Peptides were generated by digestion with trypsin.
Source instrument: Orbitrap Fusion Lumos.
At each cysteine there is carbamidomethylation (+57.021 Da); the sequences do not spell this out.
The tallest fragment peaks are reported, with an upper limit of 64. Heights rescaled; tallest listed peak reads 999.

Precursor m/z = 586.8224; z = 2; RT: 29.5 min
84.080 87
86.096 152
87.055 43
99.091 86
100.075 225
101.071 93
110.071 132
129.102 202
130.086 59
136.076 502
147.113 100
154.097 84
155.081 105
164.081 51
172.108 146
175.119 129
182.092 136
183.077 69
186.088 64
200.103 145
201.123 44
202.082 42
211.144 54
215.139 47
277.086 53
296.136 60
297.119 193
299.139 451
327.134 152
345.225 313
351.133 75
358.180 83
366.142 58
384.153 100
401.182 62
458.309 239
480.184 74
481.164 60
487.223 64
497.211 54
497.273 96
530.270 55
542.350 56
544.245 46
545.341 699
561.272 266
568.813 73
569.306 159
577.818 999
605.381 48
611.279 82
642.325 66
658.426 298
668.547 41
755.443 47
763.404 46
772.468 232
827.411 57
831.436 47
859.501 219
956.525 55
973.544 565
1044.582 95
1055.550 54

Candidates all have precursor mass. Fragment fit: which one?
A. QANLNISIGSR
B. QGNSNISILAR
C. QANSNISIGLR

Which one? C, QANSNISIGLR.

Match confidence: 99%
Peak labels: 577.818 [p-18^2]; 545.341 [y5]; 973.544 [y9]; 345.225 [y3]; 658.426 [y6]; 458.309 [y4]; 772.468 [y7]; 859.501 [y8]; 297.119 [b3-17]; 86.096 [imm(L/I)]; 172.108 [a2]; 200.103 [b2]; 182.092 [b2-18]; 175.119 [y1]; 384.153 [b4-17]; 1044.582 [y10]; 101.071 [a1]; 611.279 [b6-17]; 183.077 [b2-17]; 186.088 [int AN]; 401.182 [b4]; 296.136 [b3-18]; 956.525 [y9-17]; 497.211 [b5-18]; 755.443 [y7-17]; 201.123 [int IS]; 87.055 [imm(N)]; 202.082 [int NS]